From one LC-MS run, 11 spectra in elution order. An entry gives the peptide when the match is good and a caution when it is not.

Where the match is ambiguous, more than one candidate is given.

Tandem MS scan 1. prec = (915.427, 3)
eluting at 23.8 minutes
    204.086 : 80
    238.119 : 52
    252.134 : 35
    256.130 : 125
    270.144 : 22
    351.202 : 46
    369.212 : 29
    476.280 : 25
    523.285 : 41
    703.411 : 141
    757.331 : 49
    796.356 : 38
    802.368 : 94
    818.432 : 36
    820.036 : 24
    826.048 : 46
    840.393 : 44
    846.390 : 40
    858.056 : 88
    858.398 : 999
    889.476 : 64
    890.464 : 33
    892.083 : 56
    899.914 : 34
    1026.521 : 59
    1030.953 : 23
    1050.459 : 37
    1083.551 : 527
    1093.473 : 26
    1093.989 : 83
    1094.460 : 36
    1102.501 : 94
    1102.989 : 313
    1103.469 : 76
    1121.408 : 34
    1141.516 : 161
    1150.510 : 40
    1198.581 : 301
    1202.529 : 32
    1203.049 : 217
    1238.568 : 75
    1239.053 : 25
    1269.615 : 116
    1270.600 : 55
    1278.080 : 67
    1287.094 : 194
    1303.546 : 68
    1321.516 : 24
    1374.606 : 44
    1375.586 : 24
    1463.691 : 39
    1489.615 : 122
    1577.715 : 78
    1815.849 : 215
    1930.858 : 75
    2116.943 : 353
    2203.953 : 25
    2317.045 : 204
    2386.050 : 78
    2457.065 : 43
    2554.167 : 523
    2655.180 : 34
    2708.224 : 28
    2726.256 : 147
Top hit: ATPASLSGEDHTNGHAN[Deamidated]GHADNLSTLR
Confidence in the match: 99%
Runners-up: none
Marked peaks: internal PAS-H2O (238.12), b3-H2O+ (252.13), internal PAS (256.13), b3+ (270.14), internal PASL (369.21), y4+ (476.28), b6-H2O+ (523.29), y6+ (703.41), y7+ (818.43), y25+++ (858.06), y8+ (889.48), y17-NH3++ (899.91), y9+ (1026.52), y20-NH3++ (1050.46), y10+ (1083.55), y21-H2O++ (1093.47), y21-NH3++ (1093.99), y21++ (1102.50), y22-NH3++ (1150.51), y11+ (1198.58), y23++ (1202.53), y12+ (1269.62), y25-NH3++ (1278.08), y14+ (1463.69), y15+ (1577.72), y17+ (1815.85), y18+ (1930.86), y20+ (2116.94), y21+ (2203.95), y22+ (2317.05), y23-H2O+ (2386.05), b25+ (2457.07), y25-H2O+ (2554.17), y26-H2O+ (2655.18)

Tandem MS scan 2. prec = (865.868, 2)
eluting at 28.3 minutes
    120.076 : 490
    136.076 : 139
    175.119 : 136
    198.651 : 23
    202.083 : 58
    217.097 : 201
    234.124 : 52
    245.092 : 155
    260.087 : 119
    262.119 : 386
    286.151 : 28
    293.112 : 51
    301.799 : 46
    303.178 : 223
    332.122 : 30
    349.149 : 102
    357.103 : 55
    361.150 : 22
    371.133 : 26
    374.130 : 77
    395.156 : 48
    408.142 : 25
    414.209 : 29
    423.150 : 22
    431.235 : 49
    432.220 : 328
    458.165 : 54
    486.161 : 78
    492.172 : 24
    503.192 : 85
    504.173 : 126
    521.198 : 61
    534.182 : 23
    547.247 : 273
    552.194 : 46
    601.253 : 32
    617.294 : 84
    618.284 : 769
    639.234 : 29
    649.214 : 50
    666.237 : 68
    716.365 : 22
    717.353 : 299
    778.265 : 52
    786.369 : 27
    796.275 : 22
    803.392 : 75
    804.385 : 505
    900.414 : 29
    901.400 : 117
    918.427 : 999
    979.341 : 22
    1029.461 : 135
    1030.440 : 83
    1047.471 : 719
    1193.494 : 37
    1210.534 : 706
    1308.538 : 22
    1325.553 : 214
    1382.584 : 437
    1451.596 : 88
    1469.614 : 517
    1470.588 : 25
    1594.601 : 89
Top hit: FNSGDYENSVADQ[Deamidated]QR
Confidence in the match: 95%
Runners-up: none
Marked peaks: imm Y (136.08), y1+ (175.12), internal NS (202.08), a2+ (234.12), b2-NH3+ (245.09), internal SGD (260.09), b2+ (262.12), y2-NH3+ (286.15), internal YE (293.11), y2+ (303.18), b3-NH3+ (332.12), b3+ (349.15), internal NSGD (374.13), internal DYE (408.14), y3-H2O+ (414.21), internal SGDY (423.15), y3+ (432.22), b5-H2O+ (503.19), b5-NH3+ (504.17), b5+ (521.20), y4+ (547.25), y5-NH3+ (601.25), y5+ (618.28), y6+ (717.35), y7-H2O+ (786.37), b7-NH3+ (796.28), y7+ (804.39), y8-H2O+ (900.41), y8-NH3+ (901.40), y8+ (918.43), y9-H2O+ (1029.46), y9-NH3+ (1030.44), y9+ (1047.47), y10+ (1210.53), y11-NH3+ (1308.54), y11+ (1325.55), y12+ (1382.58), y13-H2O+ (1451.60), y13+ (1469.61)

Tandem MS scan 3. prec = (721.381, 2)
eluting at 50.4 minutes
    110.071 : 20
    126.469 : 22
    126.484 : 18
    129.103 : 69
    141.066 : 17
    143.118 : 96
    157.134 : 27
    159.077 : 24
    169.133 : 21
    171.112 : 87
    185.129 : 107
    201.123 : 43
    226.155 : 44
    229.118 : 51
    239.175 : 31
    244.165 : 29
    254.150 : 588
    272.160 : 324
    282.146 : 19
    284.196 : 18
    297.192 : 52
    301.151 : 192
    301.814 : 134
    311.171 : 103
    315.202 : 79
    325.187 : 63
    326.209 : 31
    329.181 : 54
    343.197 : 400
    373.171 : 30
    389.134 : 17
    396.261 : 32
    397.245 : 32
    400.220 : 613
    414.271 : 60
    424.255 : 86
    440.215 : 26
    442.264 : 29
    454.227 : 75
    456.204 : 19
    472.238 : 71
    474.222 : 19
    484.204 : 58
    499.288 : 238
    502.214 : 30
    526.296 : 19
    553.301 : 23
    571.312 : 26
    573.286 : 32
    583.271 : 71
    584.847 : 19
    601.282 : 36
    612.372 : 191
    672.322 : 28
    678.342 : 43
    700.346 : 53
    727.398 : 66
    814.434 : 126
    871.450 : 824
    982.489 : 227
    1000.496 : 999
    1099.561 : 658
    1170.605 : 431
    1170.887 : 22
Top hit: GTIAVEGSDLVVN[Ammonia-loss]GK
Confidence in the match: 75%
Runners-up: none
Marked peaks: y1-H2O+ (129.10), b2-H2O+ (141.07), internal AV-CO (143.12), internal IA-CO (157.13), b2+ (159.08), internal AV (171.11), internal IA (185.13), internal VE-CO (201.12), internal VE (229.12), a3+ (244.17), b3-H2O+ (254.15), b3+ (272.16), internal IAV (284.20), y3+ (301.15), a4+ (315.20), b4-H2O+ (325.19), b4+ (343.20), internal VEGS (373.17), y4+ (400.22), a5+ (414.27), b5-H2O+ (424.26), b5+ (442.26), y5+ (499.29), b6-H2O+ (553.30), b6+ (571.31), y6+ (612.37), y7+ (727.40), y8+ (814.43), y9+ (871.45), y10-H2O+ (982.49), y10+ (1000.50), y11+ (1099.56), y12+ (1170.61)

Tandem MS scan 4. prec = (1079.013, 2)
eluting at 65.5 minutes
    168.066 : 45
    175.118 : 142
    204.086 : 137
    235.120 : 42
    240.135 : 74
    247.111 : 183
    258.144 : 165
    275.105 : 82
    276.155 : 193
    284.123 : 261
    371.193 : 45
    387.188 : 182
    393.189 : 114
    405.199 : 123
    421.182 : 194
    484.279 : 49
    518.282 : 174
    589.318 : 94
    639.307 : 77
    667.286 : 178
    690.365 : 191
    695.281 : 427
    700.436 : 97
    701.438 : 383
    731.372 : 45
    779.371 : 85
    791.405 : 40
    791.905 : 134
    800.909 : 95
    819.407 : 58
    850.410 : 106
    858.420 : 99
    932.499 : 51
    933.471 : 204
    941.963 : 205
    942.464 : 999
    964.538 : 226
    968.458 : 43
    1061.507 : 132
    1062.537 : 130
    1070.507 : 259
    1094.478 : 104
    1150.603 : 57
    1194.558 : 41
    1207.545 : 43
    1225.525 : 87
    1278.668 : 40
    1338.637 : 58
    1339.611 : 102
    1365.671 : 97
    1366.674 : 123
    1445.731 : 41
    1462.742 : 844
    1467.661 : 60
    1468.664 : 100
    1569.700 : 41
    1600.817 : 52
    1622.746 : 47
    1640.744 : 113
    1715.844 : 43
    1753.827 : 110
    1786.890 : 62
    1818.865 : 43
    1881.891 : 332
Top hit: not identified

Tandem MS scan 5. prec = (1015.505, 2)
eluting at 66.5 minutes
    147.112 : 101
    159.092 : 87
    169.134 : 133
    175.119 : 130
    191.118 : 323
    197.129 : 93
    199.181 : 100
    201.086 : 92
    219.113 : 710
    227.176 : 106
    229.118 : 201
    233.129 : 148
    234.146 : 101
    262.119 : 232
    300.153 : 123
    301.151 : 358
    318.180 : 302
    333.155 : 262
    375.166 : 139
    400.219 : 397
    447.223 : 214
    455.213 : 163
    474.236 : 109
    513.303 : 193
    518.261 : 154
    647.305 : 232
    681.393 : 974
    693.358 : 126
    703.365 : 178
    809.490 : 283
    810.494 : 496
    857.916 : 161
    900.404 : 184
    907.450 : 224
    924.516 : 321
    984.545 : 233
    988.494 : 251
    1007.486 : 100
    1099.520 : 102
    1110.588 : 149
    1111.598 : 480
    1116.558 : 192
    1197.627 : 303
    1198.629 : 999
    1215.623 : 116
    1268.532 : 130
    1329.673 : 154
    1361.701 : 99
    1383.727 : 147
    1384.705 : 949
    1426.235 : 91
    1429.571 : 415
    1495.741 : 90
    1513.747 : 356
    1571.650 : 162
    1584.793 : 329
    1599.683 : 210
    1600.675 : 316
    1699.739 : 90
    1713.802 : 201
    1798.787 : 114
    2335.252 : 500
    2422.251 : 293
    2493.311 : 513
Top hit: AFVEAEWSWDKPALVN[Ammonia-loss]GK
Confidence in the match: 70%
Runners-up: none
Marked peaks: y1+ (147.11), imm W (159.09), a2+ (191.12), b2+ (219.11), internal VEA (300.15), y3+ (301.15), b3+ (318.18), y4+ (400.22), b4+ (447.22), y5+ (513.30), b5+ (518.26), b6+ (647.31), y7+ (681.39), y8+ (809.49), y9+ (924.52), y10+ (1110.59), y11+ (1197.63)

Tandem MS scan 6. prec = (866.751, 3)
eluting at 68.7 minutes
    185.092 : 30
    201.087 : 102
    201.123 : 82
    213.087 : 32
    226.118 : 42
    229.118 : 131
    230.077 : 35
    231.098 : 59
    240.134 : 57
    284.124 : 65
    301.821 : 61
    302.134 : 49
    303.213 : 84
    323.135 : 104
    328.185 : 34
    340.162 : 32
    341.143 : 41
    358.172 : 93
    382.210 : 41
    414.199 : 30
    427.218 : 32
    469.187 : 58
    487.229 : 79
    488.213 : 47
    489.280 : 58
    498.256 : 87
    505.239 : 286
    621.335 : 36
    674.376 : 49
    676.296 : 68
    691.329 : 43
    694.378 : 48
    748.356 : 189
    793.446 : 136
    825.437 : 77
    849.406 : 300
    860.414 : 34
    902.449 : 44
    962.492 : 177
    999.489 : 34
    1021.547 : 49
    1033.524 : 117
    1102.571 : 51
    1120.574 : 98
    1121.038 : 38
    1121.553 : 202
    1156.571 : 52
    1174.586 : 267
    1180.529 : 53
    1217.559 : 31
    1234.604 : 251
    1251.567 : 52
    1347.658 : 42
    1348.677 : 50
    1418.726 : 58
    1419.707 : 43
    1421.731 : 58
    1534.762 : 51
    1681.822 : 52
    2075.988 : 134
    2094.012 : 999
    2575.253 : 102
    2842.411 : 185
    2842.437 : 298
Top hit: NN[Deamidated]KFPSSAAFDAINSALTGSDADRK
Confidence in the match: 75%
Runners-up: N[Deamidated]NKFPSSAAFDAINSALTGSDADRK (confidence 25%)
The fragments leave the site open.
Marked peaks (best match): internal PS (185.09), b2+ (230.08), y2+ (303.21), b3-H2O+ (340.16), b3-NH3+ (341.14), b3+ (358.17), internal DAIN (414.20), b4-H2O+ (487.23), b4-NH3+ (488.21), y4+ (489.28), b4+ (505.24), y7+ (748.36), y8+ (849.41), y9+ (962.49), y10+ (1033.52), y22++ (1121.04), b11+ (1180.53), y12+ (1234.60), b12+ (1251.57), y14+ (1418.73), y21-H2O+ (2075.99), y21+ (2094.01)

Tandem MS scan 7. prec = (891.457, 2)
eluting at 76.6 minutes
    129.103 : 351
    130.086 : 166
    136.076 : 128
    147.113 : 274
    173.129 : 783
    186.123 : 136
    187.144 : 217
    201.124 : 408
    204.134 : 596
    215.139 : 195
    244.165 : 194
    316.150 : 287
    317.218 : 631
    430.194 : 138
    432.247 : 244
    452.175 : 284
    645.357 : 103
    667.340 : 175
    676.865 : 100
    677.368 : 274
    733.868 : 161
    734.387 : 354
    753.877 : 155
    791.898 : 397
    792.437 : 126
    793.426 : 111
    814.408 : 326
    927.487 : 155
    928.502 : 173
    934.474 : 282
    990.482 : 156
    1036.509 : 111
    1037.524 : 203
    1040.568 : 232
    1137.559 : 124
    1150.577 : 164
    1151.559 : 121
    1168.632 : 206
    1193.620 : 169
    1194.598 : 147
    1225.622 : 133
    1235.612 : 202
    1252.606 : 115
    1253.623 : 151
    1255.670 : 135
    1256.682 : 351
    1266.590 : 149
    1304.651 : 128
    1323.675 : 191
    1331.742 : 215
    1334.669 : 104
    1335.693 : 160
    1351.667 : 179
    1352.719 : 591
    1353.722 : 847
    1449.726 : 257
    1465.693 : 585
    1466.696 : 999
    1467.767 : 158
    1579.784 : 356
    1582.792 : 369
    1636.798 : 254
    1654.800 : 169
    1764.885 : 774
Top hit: unknown

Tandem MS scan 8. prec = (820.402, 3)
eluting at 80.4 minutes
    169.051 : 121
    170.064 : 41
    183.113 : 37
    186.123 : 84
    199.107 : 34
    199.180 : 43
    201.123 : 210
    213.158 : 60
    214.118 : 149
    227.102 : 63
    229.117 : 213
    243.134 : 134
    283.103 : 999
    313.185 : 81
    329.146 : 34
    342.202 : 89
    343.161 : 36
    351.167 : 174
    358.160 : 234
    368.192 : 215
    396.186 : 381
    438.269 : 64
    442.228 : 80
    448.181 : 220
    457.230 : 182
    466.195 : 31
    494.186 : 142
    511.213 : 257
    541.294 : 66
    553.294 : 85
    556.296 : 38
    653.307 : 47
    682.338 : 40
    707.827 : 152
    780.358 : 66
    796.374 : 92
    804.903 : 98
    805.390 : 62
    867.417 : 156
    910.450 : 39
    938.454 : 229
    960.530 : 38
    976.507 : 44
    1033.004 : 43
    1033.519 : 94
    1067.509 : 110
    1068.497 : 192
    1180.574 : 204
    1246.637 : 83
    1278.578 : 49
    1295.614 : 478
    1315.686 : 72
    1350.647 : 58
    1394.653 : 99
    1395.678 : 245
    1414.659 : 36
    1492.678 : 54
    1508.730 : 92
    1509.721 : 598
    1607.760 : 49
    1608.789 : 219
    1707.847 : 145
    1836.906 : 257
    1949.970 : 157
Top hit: AN[Ammonia-loss]NLDIEVVNVDLEAANEDYKK
Confidence in the match: 35%
Runners-up: ANN[Ammonia-loss]LDIEVVNVDLEAANEDYKK (confidence 35%)
The fragments leave the site open.
Marked peaks (best match): b3+ (283.10), internal VVN (313.19), internal NVD (329.15), internal LDI (342.20), internal NLD (343.16), internal DIE (358.16), a4+ (368.19), b4+ (396.19), y3+ (438.27), internal EVVN (442.23), internal DIEV (457.23), b5-NH3+ (494.19), b5+ (511.21), y4+ (553.29), y5+ (682.34), y6+ (796.37), y7+ (867.42), y8+ (938.45), y9+ (1067.51), y10+ (1180.57), y11-NH3+ (1278.58), y11+ (1295.61), y12+ (1394.65), y13+ (1508.73), y14+ (1607.76)

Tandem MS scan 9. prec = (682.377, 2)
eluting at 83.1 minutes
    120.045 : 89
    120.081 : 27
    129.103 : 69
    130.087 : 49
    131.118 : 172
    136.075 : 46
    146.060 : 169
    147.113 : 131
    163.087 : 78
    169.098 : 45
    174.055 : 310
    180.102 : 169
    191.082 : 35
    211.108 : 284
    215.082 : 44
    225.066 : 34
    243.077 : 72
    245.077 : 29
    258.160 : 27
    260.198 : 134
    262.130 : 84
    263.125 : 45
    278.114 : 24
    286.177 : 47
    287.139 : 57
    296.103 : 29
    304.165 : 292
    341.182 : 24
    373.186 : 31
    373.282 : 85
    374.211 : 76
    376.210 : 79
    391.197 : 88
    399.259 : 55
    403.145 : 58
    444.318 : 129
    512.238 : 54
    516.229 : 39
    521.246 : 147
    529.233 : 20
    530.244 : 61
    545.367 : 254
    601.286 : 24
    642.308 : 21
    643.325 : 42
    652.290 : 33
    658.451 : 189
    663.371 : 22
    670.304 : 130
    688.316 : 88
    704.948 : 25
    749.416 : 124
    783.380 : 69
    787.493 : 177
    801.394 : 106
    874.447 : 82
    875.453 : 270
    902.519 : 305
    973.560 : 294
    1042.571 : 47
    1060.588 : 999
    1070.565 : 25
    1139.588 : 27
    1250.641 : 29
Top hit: LW[Trp->Kynurenin]SADEITALLK
Confidence in the match: 90%
Runners-up: none
Marked peaks: y1-H2O+ (129.10), y1-NH3+ (130.09), y1+ (147.11), internal DE (245.08), y2+ (260.20), internal W[Trp->Kynurenin]S (278.11), internal ITA (286.18), b2+ (304.17), b3-H2O+ (373.19), y3+ (373.28), b3+ (391.20), internal ITAL (399.26), internal SADE (403.15), y4+ (444.32), y5+ (545.37), y6+ (658.45), y7+ (787.49), y8+ (902.52), y9+ (973.56), y10-H2O+ (1042.57), y10+ (1060.59)

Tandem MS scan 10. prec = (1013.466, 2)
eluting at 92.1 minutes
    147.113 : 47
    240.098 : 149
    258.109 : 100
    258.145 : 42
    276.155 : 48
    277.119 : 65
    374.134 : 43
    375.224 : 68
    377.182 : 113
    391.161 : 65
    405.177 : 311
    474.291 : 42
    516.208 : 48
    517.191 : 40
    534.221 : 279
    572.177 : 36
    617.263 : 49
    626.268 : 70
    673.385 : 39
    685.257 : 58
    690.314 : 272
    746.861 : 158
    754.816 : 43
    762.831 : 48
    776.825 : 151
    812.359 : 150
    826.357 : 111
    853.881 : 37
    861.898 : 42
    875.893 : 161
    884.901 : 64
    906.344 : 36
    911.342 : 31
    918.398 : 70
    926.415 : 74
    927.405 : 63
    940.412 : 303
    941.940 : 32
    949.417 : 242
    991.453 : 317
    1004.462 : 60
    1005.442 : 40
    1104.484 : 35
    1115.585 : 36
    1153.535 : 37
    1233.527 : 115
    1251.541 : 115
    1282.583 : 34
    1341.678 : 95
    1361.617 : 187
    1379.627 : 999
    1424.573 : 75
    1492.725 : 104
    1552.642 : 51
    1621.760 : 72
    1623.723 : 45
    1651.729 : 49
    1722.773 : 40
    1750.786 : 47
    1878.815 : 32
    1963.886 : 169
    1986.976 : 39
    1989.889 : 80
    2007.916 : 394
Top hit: T[Phospho]NFEIPEQQWAQVVEK
Confidence in the match: 75%
Runners-up: none
Marked peaks: y1+ (147.11), y2-H2O+ (258.15), y2+ (276.16), y3+ (375.22), y4+ (474.29), b4+ (572.18), y6+ (673.39), b5+ (685.26), b7+ (911.34), precursor-H2O++ (1004.46), y9+ (1115.59), y11+ (1341.68), b11+ (1424.57), b12+ (1552.64), a13+ (1623.72), b13+ (1651.73), b14+ (1750.79)

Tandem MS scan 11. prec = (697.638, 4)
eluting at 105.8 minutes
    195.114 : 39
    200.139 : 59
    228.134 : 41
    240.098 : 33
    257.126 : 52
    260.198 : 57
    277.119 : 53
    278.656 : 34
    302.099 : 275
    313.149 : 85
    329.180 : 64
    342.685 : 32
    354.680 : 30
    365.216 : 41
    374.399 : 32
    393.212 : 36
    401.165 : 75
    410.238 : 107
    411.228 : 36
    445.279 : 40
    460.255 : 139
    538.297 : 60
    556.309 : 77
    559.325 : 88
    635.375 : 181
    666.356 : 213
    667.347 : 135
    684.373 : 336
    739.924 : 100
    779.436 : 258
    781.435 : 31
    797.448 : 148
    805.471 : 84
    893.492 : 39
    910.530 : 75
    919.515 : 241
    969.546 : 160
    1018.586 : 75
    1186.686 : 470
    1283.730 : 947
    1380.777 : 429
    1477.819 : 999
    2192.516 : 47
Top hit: QVTVQQILN[Deamidated]GEVPPPPAVNGLFEVLK
Confidence in the match: 90%
Runners-up: none
Marked peaks: internal PP (195.11), a2+ (200.14), b2+ (228.13), y2+ (260.20), internal FE (277.12), internal N[Deamidated]GE (302.10), b3+ (329.18), internal PPAV (365.22), internal N[Deamidated]GEV (401.17), b4-H2O+ (410.24), b4-NH3+ (411.23), internal PPPPA (460.26), b5-H2O+ (538.30), b5+ (556.31), internal PPPPAV (559.33), y5+ (635.38), b6-H2O+ (666.36), b6-NH3+ (667.35), b6+ (684.37), b7-H2O+ (779.44), b7+ (797.45), y7+ (805.47), b8-NH3+ (893.49), b8+ (910.53), y8+ (919.52), y9+ (1018.59), y11+ (1186.69), y12+ (1283.73), y13+ (1380.78), y14+ (1477.82)

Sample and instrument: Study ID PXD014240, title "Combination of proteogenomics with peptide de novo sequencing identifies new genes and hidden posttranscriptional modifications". The biological material was derived from Sordaria macrospora. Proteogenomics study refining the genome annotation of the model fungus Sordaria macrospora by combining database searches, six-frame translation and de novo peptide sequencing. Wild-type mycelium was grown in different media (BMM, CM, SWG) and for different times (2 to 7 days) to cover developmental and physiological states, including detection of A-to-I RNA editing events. Sample conditions: strain: R19027 (wild type); genotype: wild type; genome: PRJNA391581; material: mycelium; time: 7 days; medium: BMM liquid medium; method: trypsin digestion, pH 8. Protein digestion was performed with trypsin.